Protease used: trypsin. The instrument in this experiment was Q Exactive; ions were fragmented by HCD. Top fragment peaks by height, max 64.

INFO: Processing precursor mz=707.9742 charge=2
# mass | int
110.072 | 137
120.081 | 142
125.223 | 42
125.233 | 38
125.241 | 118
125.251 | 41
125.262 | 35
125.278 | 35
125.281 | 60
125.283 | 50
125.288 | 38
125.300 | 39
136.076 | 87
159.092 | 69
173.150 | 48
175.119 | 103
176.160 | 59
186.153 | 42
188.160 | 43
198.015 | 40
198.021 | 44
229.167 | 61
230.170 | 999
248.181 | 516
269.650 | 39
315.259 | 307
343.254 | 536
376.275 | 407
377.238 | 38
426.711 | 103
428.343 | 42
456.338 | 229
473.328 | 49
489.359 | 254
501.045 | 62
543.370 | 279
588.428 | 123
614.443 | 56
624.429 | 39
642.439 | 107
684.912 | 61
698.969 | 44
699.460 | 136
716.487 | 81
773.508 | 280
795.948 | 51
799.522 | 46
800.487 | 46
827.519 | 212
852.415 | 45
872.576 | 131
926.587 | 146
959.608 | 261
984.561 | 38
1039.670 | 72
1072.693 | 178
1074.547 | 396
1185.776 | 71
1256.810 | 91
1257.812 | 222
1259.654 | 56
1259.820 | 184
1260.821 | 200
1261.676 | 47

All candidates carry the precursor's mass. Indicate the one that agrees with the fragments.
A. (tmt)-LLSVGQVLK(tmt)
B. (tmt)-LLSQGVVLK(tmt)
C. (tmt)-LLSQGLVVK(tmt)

A fits best.

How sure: near certain, 99%
What each peak is: intact tag at 230.170, a1 at 315.259, b1 at 343.254, y1 at 376.275, a2 at 428.343, b2 at 456.338, y2 at 489.359, b3 at 543.370, y3 at 588.428, a4 at 614.443, b4-H2O at 624.429, b4 at 642.439, p-H2O^2 at 698.969, b5 at 699.460, y4 at 716.487, y5 at 773.508, a6 at 799.522, b6 at 827.519, y6 at 872.576, b7 at 926.587, y7 at 959.608, b8 at 1039.670, y8 at 1072.693